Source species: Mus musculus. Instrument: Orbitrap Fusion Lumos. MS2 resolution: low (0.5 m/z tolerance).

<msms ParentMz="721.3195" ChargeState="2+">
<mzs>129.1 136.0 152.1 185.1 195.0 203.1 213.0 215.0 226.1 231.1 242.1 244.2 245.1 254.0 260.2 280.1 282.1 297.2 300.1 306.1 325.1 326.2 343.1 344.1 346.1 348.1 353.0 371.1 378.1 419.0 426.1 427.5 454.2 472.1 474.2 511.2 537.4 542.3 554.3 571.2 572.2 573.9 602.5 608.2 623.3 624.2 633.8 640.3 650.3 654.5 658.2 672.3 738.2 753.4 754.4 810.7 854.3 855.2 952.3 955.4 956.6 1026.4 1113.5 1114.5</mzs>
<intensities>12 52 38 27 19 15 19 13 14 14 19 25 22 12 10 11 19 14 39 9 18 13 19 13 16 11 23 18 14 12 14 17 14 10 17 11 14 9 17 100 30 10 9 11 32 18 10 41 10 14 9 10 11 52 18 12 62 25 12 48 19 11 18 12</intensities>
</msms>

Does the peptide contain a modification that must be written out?
Yes: phosphorylation on S8.

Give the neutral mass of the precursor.
The value is 1440.624 Da, the product of (m/z − 1.00728) and 2.

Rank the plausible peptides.
#1 ETSATTLS(+79.97)PGAGNR (confident, 99%)

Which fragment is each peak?
571.2	y6
854.3	y9-H3PO4
753.4	y8-H3PO4
955.4	y10-H3PO4
640.3	y7-H3PO4
300.1	b3-H2O
572.2	y6 M+1
855.2	y9-H3PO4 M+1
956.6	y10-H3PO4 M+1
213.0	b2-H2O
1113.5	y12-H3PO4
371.1	b4-H2O
754.4	y8-H3PO4 M+1
474.2	y5
346.1	y3
203.1	a2
231.1	b2
1114.5	y12-H3PO4 M+1
952.3	y9
738.2	y7
1026.4	y11-H3PO4
672.3	p-H3PO4++
472.1	b5-H2O

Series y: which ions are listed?
y3, y5, y6, y7 and y9.

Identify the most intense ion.
Assignment for m/z 571.2: y6, i.e. the last 6 residues (PGAGNR), charge 1+.

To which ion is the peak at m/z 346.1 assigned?
The peak at m/z 346.1 comes from y3, that is, the last 3 residues (GNR), charge 1+.

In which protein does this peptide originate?
Testis-expressed protein 264 homolog (Tex264, E9Q137), residues 236 to 249.